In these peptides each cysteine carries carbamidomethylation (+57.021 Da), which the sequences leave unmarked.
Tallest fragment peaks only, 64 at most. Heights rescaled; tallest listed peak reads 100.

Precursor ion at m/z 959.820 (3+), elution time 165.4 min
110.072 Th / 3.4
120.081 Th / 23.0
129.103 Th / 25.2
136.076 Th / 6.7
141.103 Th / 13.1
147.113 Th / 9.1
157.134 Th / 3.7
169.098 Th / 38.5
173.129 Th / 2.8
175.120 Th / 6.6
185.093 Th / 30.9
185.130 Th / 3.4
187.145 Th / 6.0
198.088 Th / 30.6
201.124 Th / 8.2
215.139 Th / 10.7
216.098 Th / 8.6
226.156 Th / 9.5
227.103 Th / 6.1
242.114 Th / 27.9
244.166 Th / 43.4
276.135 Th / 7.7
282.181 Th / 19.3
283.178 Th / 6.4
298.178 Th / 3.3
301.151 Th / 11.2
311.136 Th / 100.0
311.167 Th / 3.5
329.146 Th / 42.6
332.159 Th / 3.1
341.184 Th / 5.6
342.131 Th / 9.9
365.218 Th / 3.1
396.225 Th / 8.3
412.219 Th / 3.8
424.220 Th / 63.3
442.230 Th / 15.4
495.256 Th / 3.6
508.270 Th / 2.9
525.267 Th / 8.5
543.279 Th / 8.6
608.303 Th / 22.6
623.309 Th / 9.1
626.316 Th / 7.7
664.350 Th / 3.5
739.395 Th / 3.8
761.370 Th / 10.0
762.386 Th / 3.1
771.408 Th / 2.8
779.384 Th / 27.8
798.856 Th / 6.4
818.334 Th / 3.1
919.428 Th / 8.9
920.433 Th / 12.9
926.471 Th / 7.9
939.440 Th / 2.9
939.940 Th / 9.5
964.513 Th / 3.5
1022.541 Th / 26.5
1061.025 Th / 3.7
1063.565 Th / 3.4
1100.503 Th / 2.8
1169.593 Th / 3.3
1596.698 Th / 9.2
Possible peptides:
1) [Acetyl]-AAGSITTLPALPEDGGSGAFPPGHFKDPK - 90%
Mods: acetylation on the N-terminus; Bond coverage: 10 of 28; Protein's organism: Homo sapiens; Neutral mass: 2876.438 Da; Stretches of unproven order: A1-A2, T7-L8, P9-L11, P12-F20, P21-D27
Fragment matches: 147.113 (y1+), 244.166 (y2+), 1022.541 (y9+), 920.433 (y18++), 1061.025 (y21++), 185.093 (b2+), 242.114 (b3+), 329.146 (b4+), 442.230 (b5+), 543.279 (b6+), 129.103 (y1-H2O+), 226.156 (y2-H2O+), 341.184 (y3-H2O+), 311.136 (b4-H2O+), 424.220 (b5-H2O+), 525.267 (b6-H2O+), 626.316 (b7-H2O+), 739.395 (b8-H2O+), 301.151 (a4+), 141.103 (int(PA-CO)), 157.134 (int(AL-CO)), 169.098 (int(PA)), 173.129 (int(SI-CO)), 185.130 (int(AL)), 187.145 (int(IT-CO)), 198.088 (int(AGS-H2O)), 201.124 (int(SI)), 215.139 (int(IT)), 216.098 (int(AGS)), 227.103 (int(PE)), 276.135 (int(GAF)), 282.181 (int(LPA)), 342.131 (int(PED)), 623.309 (int(PALPED)), 110.072 (Imm-H), 120.081 (Imm-F)

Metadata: Taxon: Homo sapiens. The sample: material: primary fibroblasts; treatment: untreated control; extract: nuclear protein fraction; method: LC-MS/MS Q Exactive, data-dependent, label-free. For these spectra the fragmentation method was HCD.